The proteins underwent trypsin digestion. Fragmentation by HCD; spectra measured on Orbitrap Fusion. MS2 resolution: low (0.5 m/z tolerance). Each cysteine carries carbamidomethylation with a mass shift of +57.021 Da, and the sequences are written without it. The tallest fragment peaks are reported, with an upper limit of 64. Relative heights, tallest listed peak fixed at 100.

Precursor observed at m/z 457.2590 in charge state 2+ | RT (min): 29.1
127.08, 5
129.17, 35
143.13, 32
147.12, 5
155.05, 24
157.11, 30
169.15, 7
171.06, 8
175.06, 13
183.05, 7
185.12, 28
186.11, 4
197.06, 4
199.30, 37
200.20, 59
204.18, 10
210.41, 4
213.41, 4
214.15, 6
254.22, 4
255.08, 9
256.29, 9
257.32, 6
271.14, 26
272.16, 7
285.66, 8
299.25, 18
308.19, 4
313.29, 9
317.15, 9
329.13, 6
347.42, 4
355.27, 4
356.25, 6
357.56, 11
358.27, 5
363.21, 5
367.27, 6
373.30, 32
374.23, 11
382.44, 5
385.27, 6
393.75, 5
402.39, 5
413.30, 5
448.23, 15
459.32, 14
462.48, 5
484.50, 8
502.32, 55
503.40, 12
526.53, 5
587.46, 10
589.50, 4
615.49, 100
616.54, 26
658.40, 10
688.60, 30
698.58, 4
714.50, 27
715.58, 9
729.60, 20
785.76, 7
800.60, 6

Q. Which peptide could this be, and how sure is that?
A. GAAVIETPR
Certainty: near certain, 99%

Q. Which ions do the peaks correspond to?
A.
129.17	b2
157.11	y1-H2O
175.06	y1
200.20	b3
254.22	y2-H2O
299.25	b4
355.27	y3-H2O
356.25	y3-NH3
373.30	y3
374.23	y3 13C
448.23	precursor-H2O²⁺
502.32	y4
503.40	y4 13C
615.49	y5
616.54	y5 13C
714.50	y6
715.58	y6 13C

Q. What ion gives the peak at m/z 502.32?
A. The signal at m/z 502.32 is annotated y4: the last 4 residues (ETPR), charge 1+.

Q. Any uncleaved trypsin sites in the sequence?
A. No site was missed.

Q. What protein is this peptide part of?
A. TIGR00282 family metallophosphoesterase (KEC54_13265, A0AAX3WLG8), residues 99 to 107 (not unique: other genes encoding it, 2).

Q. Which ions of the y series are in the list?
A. y1, y3, y4, y5 and y6.